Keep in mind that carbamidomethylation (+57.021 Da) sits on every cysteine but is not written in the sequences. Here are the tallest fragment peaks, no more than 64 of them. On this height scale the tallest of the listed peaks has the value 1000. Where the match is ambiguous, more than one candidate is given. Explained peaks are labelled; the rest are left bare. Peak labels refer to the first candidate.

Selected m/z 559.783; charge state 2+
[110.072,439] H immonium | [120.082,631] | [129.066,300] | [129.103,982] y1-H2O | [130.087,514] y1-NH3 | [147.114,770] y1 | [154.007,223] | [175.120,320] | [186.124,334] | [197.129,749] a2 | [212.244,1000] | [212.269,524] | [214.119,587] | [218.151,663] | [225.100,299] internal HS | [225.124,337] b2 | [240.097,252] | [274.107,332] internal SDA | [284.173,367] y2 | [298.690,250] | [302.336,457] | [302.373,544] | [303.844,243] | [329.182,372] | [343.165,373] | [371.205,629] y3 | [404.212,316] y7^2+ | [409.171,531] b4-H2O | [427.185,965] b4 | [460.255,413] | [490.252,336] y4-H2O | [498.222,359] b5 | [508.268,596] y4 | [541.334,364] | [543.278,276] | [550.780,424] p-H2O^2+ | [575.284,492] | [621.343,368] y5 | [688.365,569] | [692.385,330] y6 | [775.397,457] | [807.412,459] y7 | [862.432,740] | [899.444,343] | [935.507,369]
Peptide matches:
- (-17.03)-QLSDALHSHK (high, 99%)
Modified residues: cyclisation to pyroglutamate on the N-terminus
Chemical formula: C48H75N15O16
Intensity explained: 48%
Bond coverage: 8 of 9
Source protein: Glycine dehydrogenase (decarboxylating), mitochondrial (GCV2, P49095)
Protein positions: 296-305
Species: Saccharomyces cerevisiae
Measured neutral mass: 1117.551 Da
Order not fixed by the main ion series: Q1-L2

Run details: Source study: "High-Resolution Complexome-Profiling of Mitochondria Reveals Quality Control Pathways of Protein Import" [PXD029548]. Biological source: Saccharomyces cerevisiae. Complexome profiling of yeast mitochondria: digitonin-solubilised mitochondrial protein assemblies were separated by blue native gel electrophoresis, the gel lane was cryo-sliced into 0.3 mm slices and each slice was analysed by quantitative LC-MS to build abundance-mass profiles for the mitochondrial proteome. The profiles were used to find assemblies and quality-control factors at the protein import gate. Mitochondria (1 mg) isolated by differential centrifugation, solubilised in 1% digitonin, separated by blue native gradient PAGE, cryo-sliced (300 µm); slices digested and analysed by LC-MS/MS on an Orbitrap Exploris 480. Conditions of this sample: material: isolated mitochondria; extract: digitonin-solubilised protein complexes, blue native gel slice; fraction: gel slice 113. Proteolytic enzyme: trypsin. For these measurements the instrument was Orbitrap Exploris 480.